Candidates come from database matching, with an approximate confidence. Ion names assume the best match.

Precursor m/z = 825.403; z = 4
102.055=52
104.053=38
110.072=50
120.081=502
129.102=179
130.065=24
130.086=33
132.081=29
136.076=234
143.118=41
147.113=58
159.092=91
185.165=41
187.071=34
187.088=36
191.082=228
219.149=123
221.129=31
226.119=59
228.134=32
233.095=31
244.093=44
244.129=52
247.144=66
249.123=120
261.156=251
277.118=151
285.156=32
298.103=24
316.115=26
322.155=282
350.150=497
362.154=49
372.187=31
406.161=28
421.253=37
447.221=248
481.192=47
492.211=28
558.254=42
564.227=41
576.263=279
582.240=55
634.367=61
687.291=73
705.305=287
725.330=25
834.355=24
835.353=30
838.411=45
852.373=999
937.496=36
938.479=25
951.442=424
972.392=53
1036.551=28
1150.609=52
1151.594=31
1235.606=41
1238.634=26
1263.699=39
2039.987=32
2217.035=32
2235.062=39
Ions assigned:
* 147.113 = y1
* 261.156 = y2
* 447.221 = y4
* 576.263 = y5
* 705.305 = y6
* 852.373 = y7
* 951.442 = y8
* 350.150 = b2
* 481.192 = b3
* 582.240 = b4
* 972.392 = b7
* 2235.062 = b20
* 129.102 = y1-H2O
* 130.086 = y1-NH3
* 244.129 = y2-NH3
* 372.187 = y3-H2O
* 187.088 = y3-NH3^2
* 558.254 = y5-H2O
* 687.291 = y6-H2O
* 834.355 = y7-H2O
* 835.353 = y7-NH3
* 564.227 = b4-H2O
* 322.155 = a2
* 187.071 = internal-EG
* 219.149 = internal-VF-CO
* 221.129 = internal-TF-CO
* 228.134 = internal-IN
* 233.095 = internal-MT
* 244.093 = internal-NE
* 247.144 = internal-VF
* 249.123 = internal-TF
* 277.118 = internal-FE
* 285.156 = internal-GGGL
* 298.103 = internal-EEG-H2O
* 316.115 = internal-EEG
* 406.161 = internal-FEE
* 421.253 = internal-VLHA
* 492.211 = internal-TFNE
* 102.055 = E immonium
* 104.053 = M immonium
* 110.072 = H immonium
* 120.081 = F immonium
* 136.076 = Y immonium
* 159.092 = W immonium
Assignment: YWMTFNEINVVLHAPFTGGGLVFEEGENK
Estimated probability: 0.90
Modified residues: none
Molecular formula: C153H220N36O44S
Share of listed intensity explained: 86%
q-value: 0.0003
Measured neutral mass: 3297.583 Da
Residues the ladder does not order: Y1-W2, F5-E7, I8-G20, G26-E27

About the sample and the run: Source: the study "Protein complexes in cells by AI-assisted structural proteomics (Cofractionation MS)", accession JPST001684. Sample: Bacillus subtilis subsp. subtilis str. 168. Conditions of this sample: strain: 168. Proteins were cut into peptides with trypsin. The mass spectrometer used for acquisition was Q Exactive.